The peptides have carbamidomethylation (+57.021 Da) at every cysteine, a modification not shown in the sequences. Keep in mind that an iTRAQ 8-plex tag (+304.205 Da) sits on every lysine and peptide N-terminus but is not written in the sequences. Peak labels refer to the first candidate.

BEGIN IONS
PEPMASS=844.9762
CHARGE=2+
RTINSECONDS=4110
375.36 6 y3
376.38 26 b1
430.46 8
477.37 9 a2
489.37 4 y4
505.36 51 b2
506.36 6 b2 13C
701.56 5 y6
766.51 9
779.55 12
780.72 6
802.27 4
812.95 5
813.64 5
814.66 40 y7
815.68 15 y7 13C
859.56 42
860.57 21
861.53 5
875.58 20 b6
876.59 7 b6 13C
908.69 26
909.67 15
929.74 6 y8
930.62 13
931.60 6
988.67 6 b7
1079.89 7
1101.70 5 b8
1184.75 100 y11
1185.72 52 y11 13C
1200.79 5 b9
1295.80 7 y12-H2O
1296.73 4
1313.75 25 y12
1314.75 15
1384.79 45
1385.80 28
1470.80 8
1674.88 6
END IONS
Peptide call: AEPSADLLVNLSR
Certainty: very strong, 99%
Elemental formula: C66[13C]7H125N20[15N]O24; Theoretical neutral mass: 1687.9412 Da; Explained intensity: 58%; Bond coverage: 8 of 12; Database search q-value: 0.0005; Order not shown by the fragments: P3-A5, L11-R13

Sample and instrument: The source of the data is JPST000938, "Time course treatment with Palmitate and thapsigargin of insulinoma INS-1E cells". Organism: Rattus rattus. Digestion protease: trypsin. Instrument and fragmentation method: LTQ Orbitrap Velos, CID. Low-resolution MS/MS; allow 0.5 m/z on fragment masses.